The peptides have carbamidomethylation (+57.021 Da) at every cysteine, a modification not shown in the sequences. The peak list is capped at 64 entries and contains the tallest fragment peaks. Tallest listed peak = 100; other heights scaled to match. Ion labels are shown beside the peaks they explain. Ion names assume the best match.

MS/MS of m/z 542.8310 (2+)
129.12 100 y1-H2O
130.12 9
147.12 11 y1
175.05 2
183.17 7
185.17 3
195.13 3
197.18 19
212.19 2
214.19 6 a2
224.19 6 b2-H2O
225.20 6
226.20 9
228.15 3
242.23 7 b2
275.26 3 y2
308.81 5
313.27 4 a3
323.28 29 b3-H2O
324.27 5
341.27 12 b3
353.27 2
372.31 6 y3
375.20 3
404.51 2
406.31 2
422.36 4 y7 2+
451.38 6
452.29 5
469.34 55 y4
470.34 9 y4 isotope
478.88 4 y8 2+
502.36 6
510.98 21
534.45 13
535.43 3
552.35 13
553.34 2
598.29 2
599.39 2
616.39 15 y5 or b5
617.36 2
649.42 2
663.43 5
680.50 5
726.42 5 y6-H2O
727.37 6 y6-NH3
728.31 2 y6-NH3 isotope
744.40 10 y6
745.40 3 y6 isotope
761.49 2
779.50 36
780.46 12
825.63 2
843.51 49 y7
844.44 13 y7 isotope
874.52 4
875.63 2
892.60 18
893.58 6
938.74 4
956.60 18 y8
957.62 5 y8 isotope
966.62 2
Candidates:
- KIVQM(ox)PPKK, probability 0.99
Modifications: oxidation on M5
Elemental formula: C49H89N13O12S
Theoretical neutral mass: 1083.6474 Da
Precursor mass error: +0.0 ppm
Matched intensity: 60%
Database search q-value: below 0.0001
Source protein: Propionyl-CoA carboxylase beta chain (MSMEG_1813, A0QTE7)
Residues: 528-536
Organism: Mycolicibacterium smegmatis

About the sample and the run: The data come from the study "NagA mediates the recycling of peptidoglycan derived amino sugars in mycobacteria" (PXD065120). The sample was obtained from Mycolicibacterium smegmatis. The sample: material: whole cells; medium: Middlebrook 7H9; time: mid-exponential phase (OD600 0.8); genotype: nagA deletion mutant. Digestion protease: trypsin. Instrument = Orbitrap Fusion. Fragment m/z values are accurate only to about 0.5.